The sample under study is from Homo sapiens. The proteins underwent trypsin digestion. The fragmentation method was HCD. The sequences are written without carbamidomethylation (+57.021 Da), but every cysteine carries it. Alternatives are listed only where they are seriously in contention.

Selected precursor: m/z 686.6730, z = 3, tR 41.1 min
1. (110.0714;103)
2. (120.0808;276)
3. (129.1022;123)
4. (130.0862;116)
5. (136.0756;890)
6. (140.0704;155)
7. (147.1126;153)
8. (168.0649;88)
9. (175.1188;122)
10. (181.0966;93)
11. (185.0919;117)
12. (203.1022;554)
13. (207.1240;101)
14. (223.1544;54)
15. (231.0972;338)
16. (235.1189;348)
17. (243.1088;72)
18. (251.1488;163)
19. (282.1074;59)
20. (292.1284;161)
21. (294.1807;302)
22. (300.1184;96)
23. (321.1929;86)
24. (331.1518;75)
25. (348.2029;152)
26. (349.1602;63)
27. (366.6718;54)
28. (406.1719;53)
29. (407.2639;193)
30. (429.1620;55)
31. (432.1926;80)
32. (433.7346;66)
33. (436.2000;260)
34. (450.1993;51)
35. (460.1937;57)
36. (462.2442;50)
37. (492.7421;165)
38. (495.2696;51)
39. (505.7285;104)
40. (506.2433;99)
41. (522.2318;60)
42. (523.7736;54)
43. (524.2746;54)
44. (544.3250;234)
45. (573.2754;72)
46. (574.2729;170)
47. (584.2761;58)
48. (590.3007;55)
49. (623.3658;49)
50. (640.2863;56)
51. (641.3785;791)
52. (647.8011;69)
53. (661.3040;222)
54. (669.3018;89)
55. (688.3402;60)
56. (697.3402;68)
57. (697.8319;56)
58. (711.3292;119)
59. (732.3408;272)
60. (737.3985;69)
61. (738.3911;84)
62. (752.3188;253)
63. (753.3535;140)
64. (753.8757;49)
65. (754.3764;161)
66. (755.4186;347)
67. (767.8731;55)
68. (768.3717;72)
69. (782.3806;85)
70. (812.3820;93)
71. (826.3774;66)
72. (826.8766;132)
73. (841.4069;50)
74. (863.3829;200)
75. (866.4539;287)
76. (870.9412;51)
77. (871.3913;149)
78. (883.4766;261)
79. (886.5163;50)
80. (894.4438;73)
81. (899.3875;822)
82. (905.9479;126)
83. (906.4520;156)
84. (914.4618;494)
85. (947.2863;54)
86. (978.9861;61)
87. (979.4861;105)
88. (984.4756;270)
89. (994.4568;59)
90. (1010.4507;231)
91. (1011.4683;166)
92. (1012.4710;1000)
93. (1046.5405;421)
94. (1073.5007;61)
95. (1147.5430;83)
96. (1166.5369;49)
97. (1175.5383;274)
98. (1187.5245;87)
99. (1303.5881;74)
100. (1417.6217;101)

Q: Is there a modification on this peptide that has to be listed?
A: No modifications to list.

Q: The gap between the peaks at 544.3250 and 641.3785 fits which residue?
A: A residue mass of 97.0528, that of proline (P), matches the observed gap of 97.0535.

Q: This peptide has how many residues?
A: Its length is 16 residues.

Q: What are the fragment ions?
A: 110.0714 -> imm H; 120.0808 -> imm F; 129.1022 -> y1-H2O; 130.0862 -> y1-NH3; 136.0756 -> imm Y; 147.1126 -> y1; 203.1022 -> a2; 207.1240 -> internal PH-CO; 223.1544 -> internal HI-CO; 231.0972 -> b2; 235.1189 -> internal PH; 243.1088 -> internal QN; 251.1488 -> internal HI; 292.1284 -> internal YQ; 294.1807 -> y2; 300.1184 -> b3-H2O; 321.1929 -> y5++; 348.2029 -> internal PHI; 349.1602 -> internal NPH; 406.1719 -> internal YQN; 407.2639 -> y3; 450.1993 -> b7++; 462.2442 -> internal NPHI; 495.2696 -> internal PHIF; 522.2318 -> internal SYRD; 523.7736 -> y8++; 524.2746 -> y8++ iso1; 544.3250 -> y4; 641.3785 -> y5; 738.3911 -> y6-NH3; 752.3188 -> b6; 755.4186 -> y6; 826.3774 -> b13++; 866.4539 -> y7-NH3; 870.9412 -> y13++; 871.3913 -> a7; 883.4766 -> y7; 899.3875 -> b7; 905.9479 -> y14-NH3++; 906.4520 -> y14-NH3++ iso1; 914.4618 -> y14++; 978.9861 -> y15++; 979.4861 -> y15++ iso1; 984.4756 -> a8; 994.4568 -> b8-H2O; 1012.4710 -> b8; 1046.5405 -> y8; 1147.5430 -> a9; 1175.5383 -> b9; 1303.5881 -> b10

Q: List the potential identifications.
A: TESYRDFIYQNPHIFK
Confidence in the match: 0.99

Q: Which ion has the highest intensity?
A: At m/z 1012.4710 the ion is b8, which denotes the first 8 residues (TESYRDFI), charge 1+.